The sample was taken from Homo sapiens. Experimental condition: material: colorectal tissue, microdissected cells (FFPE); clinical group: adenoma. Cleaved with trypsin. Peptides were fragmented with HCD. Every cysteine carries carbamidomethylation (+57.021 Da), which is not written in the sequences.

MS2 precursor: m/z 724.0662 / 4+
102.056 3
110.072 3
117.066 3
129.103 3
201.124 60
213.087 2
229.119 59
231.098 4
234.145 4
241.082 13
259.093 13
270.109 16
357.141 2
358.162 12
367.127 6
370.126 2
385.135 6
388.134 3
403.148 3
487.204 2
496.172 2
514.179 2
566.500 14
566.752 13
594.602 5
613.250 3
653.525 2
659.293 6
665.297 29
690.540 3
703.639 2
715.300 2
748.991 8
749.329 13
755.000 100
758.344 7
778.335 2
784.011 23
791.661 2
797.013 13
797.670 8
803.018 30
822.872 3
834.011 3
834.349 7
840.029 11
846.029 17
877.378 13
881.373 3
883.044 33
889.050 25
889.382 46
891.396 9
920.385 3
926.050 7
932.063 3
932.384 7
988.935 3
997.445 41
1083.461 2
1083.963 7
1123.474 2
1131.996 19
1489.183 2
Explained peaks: y2 +SK at 234.15; y14^2 at 758.34; y15^2 +E at 822.87; y16^2 +H at 891.40; y16^3 at 594.60; y18^2 +PD at 997.45; y18^3 at 665.30; y19^3 +D at 703.64; y20^2 +G at 1083.46; y21^2 +P at 1132.00; y21^3 at 755.00; y22^3 +S at 784.01; y23^3 +G at 803.02; y24^3 +E at 846.03; y25^3 +E at 889.05; y26^3 +E at 932.06; b2 +VE at 229.12; b3 +E at 358.16; b4 +E at 487.20; y1-18 at 129.10; y18-17^2 at 988.94; y21-17^2 at 1123.47; b6-18 at 613.25; a2 at 201.12; int DP at 213.09; int EE-28 at 231.10; int EE-18 at 241.08; int EE at 259.09; int PGD at 270.11; int SPGD at 357.14; int EEE-18 at 370.13; int GDPD at 385.14; int EEE at 388.13; int EEGS at 403.15; immonium E at 102.06; immonium H at 110.07; y25^3 M+1 at 889.38
Candidate peptides:
* VEEEGSPGDPDHEASTQGRTCGPEHSK | 0.99
PTMs: only the fixed ones
Monoisotopic mass: 2892.2217 Da
Precursor error: +4.8 ppm
Backbone bonds with an ion: 13 of 26
Species: Homo sapiens
Neutral mass: 2892.236 Da
Residues the ladder does not order: P10-D11, A14-H25, S26-K27